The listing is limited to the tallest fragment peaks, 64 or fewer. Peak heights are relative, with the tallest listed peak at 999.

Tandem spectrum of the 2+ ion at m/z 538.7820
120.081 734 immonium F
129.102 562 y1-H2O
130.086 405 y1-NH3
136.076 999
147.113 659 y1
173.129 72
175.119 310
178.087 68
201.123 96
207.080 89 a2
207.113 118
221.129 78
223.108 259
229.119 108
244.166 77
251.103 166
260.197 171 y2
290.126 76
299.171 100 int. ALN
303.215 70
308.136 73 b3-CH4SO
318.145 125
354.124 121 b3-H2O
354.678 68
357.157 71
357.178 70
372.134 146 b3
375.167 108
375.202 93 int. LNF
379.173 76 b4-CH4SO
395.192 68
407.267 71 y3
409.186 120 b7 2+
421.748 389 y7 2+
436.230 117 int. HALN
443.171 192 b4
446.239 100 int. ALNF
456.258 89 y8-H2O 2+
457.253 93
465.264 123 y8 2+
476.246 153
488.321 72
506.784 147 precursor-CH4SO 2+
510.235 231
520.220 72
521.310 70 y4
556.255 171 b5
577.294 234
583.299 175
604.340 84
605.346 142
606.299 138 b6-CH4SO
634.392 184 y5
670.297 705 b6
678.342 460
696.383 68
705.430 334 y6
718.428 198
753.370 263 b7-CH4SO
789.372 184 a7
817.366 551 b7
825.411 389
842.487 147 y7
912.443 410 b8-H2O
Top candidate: M[Oxidation]SHALNFIK (near certain, 99%)
Modified residues: oxidation on M1; Mass error: +0.9 ppm; Explained intensity: 59%; Protein's organism: Homo sapiens; Observed mass: 1075.549 Da

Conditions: The biological source of the sample is Homo sapiens. Precursor fragmentation: HCD.